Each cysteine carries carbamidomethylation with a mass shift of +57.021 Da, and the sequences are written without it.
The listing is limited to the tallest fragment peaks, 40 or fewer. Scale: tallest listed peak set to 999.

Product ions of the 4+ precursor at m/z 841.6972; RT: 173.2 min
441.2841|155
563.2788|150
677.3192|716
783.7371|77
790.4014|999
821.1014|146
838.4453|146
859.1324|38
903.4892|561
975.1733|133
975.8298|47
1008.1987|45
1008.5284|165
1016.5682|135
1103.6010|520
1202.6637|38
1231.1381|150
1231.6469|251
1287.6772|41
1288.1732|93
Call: VNKVTEGRPHVVDMIKNDEVSLIINTTEGR
Confidence: fairly confident
Modified residues: none; Monoisotopic mass: 3362.7616 Da; Mass error: -0.6 ppm; Bonds covered: 10 of 29
Interpreted peaks:
m/z 563.2788: y5
m/z 677.3192: y6
m/z 790.4014: y7
m/z 903.4892: y8
m/z 1016.5682: y9
m/z 1103.6010: y10
m/z 1202.6637: y11
m/z 975.1733: y26³⁺
m/z 1008.1987: y27³⁺
m/z 441.2841: b4
m/z 838.4453: b15²⁺
m/z 1231.1381: b22²⁺
m/z 821.1014: b22³⁺
m/z 1287.6772: b23²⁺
m/z 1231.6469: y22-H2O²⁺
m/z 1008.5284: b18-NH3²⁺
m/z 1288.1732: b23²⁺+i

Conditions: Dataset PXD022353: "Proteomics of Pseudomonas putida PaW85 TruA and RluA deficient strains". Sample origin: Pseudomonas putida KT2440. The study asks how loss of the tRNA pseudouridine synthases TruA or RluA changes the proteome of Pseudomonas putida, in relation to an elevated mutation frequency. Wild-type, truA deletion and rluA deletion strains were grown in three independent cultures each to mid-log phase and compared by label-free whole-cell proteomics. Conditions of this sample: strain: PaW85 (KT2440 isogenic); material: whole cells; genotype: truA deletion; medium: M9 glucose + casamino acids; time: mid-log phase. The enzyme used for digestion was trypsin. MS/MS acquired on LTQ Orbitrap XL.